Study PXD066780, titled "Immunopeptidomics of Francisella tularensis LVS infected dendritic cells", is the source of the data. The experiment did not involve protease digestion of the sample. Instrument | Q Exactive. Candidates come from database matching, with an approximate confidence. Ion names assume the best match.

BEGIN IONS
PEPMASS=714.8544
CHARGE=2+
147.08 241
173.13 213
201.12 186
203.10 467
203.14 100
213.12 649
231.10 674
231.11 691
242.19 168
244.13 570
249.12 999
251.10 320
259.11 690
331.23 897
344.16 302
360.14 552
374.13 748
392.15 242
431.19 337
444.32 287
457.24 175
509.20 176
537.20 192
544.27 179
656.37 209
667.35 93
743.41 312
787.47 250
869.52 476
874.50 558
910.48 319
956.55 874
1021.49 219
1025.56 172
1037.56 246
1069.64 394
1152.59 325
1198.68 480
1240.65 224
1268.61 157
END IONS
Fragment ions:
m/z 249.12: a(2)
m/z 331.23: y(3)
m/z 374.13: b(3)-H2O
m/z 259.11: b(2)-H2O
m/z 874.50: y(9)
m/z 1152.59: y(11)
m/z 344.16: internal GSQA
m/z 444.32: y(4)
m/z 787.47: y(8)
m/z 1037.56: y(10)
m/z 392.15: b(3)
m/z 537.20: b(4)-H2O
m/z 203.14: y(2)
Possible identities:
- EFDYSGSQAIKAL | 99%
Modifications: none
Calculated monoisotopic mass: 1427.6933 Da
Precursor error: +0.7 ppm
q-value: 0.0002
Source protein: Multifunctional protein CAD (Cad, B2RQC6)
Location: 411-423
Species: Mus musculus